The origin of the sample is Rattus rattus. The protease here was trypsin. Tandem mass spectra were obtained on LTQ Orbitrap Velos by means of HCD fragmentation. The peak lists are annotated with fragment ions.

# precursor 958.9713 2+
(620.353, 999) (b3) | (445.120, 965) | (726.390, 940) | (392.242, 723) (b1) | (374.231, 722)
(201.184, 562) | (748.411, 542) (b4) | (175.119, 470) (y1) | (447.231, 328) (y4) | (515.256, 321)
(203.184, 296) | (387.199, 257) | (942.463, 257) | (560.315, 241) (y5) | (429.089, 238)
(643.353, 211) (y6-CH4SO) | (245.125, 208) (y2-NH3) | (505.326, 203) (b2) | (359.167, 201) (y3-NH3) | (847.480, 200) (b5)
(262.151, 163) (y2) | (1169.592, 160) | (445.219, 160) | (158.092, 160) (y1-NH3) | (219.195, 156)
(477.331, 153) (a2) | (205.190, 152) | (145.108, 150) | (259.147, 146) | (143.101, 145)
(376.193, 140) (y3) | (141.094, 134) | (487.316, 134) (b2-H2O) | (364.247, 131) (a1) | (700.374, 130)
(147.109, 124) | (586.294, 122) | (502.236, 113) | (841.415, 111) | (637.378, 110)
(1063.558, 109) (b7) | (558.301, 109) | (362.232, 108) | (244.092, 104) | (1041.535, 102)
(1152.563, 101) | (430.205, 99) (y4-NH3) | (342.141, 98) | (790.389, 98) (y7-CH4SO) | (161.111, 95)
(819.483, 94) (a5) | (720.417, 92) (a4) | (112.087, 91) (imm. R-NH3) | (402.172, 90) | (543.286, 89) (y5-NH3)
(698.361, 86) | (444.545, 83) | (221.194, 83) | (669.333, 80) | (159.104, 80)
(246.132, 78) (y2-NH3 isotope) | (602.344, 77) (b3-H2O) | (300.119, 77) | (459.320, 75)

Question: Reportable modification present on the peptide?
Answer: Yes, it carries an iTRAQ 8-plex tag on the N-terminus, oxidation on M8 and oxidation on M9.

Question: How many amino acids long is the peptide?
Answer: The peptide is 14 residues long.

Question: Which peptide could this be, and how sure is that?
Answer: [iTRAQ8plex]-SLDQVTDM[Oxidation]M[Oxidation]IANSR, 99%

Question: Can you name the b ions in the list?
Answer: b1, b2, b3, b4, b5 and b7.